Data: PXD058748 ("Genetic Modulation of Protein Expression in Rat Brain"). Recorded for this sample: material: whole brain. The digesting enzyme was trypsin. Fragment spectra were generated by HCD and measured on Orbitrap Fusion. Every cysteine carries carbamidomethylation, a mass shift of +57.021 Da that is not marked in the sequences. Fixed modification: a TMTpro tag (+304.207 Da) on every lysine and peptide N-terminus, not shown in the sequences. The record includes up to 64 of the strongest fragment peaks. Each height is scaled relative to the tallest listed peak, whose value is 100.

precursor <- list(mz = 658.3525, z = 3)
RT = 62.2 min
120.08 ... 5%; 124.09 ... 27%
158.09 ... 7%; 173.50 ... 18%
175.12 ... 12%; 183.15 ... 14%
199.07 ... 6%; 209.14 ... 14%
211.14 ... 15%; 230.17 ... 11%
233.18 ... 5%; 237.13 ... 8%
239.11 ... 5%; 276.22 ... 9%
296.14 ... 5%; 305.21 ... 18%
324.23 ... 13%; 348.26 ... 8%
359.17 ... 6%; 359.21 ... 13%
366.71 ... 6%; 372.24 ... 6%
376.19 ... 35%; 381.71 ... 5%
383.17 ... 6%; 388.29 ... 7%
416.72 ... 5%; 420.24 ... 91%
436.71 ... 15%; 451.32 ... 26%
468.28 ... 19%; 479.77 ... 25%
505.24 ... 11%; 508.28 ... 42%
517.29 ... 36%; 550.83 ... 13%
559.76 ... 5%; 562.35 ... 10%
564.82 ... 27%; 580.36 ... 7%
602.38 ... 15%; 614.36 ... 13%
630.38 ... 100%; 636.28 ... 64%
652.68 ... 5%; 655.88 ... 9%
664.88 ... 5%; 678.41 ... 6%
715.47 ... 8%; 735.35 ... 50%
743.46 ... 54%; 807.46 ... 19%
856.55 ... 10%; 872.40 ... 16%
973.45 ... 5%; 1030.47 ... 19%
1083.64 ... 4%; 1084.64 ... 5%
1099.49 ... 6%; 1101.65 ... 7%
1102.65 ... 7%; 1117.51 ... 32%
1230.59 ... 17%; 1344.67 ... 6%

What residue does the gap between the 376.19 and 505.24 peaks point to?
The residue mass of glutamate (E) is 129.04, which matches the gap of 129.05.

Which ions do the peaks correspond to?
mz,ion
175.12,y1 +R
376.19,y4 +GSG
505.24,y5 +E
636.28,y6 +M
735.35,y7 +V
872.40,y8 +H
436.71,y8²⁺
973.45,y9 +T
1030.47,y10 +G
1117.51,y11 +S
1230.59,y12 +L
420.24,b1 +D
517.29,b2 +P
630.38,b3 +L
743.46,b4 +L
856.55,b5 +L
1101.65,b8 +SGT
158.09,y1-NH3
359.17,y4-NH3
1099.49,y11-H2O
1083.64,b8-H2O
602.38,a3
715.47,a4
652.68,prec-NH3³⁺
183.15,internal-PL-CO
209.14,internal-HV-CO
211.14,internal-PL
237.13,internal-HV
239.11,internal-TH
296.14,internal-GTH
324.23,internal-PLL
383.17,internal-SGTH
305.21,tag ion
1084.64,b8-H2O 13C
1102.65,b8 13C

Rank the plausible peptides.
DPLLLSGTHVMEGSGR
Posterior probability: 0.99
Runners-up: nothing close

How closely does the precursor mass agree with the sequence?
m/z (calc) = 658.3530; error = -0.8 ppm.